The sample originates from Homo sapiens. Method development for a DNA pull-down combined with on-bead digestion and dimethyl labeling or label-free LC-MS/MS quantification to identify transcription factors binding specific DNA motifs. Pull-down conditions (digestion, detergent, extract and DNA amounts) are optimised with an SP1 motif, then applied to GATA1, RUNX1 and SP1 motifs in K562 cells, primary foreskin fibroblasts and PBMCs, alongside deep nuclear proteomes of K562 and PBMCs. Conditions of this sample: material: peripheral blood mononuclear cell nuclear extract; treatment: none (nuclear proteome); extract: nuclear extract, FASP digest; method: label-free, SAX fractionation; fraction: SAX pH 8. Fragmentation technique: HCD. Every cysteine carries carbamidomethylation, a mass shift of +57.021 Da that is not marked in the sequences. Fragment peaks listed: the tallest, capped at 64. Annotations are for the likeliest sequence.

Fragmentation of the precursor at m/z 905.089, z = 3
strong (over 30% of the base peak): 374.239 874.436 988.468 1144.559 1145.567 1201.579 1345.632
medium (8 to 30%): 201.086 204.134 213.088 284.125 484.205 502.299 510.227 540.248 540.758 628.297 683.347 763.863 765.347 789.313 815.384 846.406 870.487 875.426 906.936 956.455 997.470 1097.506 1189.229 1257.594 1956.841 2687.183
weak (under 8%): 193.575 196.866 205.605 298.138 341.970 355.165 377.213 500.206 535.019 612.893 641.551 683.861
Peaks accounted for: 201.086 (b2), 204.134 (y2), 213.088 (internal-PD), 284.125 (internal-PDA), 298.138 (b3), 374.239 (y4), 484.205 (b5), 502.299 (y5), 628.297 (internal-PDASEK), 874.436 (y9), 988.468 (y10), 1144.559 (y12), 1145.567 (y12 iso1), 1201.579 (y13), 1345.632 (y15)
Candidate: AEPDASEKPAEATAGSGGVNGGEEQGLGK
Confidence in the match: 90%
Mods: none; Chemical formula: C110H177N33O47; Share of listed intensity explained: 61%; Backbone bonds with an ion: 11 of 28; From protein: Heterogeneous nuclear ribonucleoprotein U-like protein 2 (HNRNPUL2, Q1KMD3); Location: 123-151; Taxon: Homo sapiens; Residues the ladder does not order: A1-E2, D4-A5, S6-A14, G15-S16, G18-V19, G21-E24, G26-L27, G28-K29